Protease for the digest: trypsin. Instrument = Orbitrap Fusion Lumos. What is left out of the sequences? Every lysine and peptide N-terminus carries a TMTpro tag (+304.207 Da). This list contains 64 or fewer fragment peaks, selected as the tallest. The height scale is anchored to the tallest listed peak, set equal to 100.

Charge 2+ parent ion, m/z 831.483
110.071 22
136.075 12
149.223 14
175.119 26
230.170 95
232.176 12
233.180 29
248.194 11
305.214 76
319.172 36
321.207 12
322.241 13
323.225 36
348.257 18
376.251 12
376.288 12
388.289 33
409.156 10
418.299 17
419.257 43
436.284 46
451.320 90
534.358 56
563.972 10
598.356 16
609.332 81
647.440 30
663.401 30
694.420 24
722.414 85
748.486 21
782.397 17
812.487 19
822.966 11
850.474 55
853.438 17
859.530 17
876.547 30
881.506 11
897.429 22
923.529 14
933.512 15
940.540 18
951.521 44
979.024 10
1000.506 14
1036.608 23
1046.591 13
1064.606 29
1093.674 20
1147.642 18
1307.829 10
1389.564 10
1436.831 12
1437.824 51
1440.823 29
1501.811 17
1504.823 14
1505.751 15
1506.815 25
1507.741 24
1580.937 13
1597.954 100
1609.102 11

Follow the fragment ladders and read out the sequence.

The precursor ion (m/z 831.483, charge 2+) has a neutral mass of 1660.951 Da.

In the y series, reading runs from the C-terminus and begins at water plus a proton (19.018):
y1 451.320: +432.302 = K(+304.21)
y2 598.356: +147.036 = M(+15.99)
y4 812.487: +214.131 = a gap that fits L/I + T (order open)
y5 940.540: +128.053 = Q
From the final y ion to the whole peptide (MH+): 721.42 = a gap that this step does not resolve

b series (read from the N-terminus; start 1.007, a proton):
b1 419.257: +418.250 = N with the terminal +304.21
b2 609.332: +190.075 = W(+3.99)
b3 722.414: +113.082 = L/I
b4 850.474: +128.060 = Q
b5 951.521: +101.047 = T
b6 1064.606: +113.085 = L/I
(MH+ - H2O) less the final b ion: 579.34 = a gap that fits K(+304.21) + M(+15.99) (order open)

The matched peptide reads NW[Trp->Kynurenin]IQTIM[Oxidation]K and has a calculated mass of 1660.947 Da. Telling L from I takes more than these masses.

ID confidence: good, 90%
Peak identities: 305.214 (whole tag), 419.257 (b1), 451.320 (y1), 534.358 (y2-CH4SO), 598.356 (y2), 609.332 (b2), 647.440 (y3-CH4SO), 694.420 (a3), 722.414 (b3), 748.486 (y4-CH4SO), 812.487 (y4), 822.966 (precursor-NH3(2+)), 850.474 (b4), 876.547 (y5-CH4SO), 923.529 (a5), 933.512 (b5-H2O), 940.540 (y5), 951.521 (b5), 1036.608 (y6-NH3), 1046.591 (b6-H2O), 1064.606 (b6), 1147.642 (b7-CH4SO)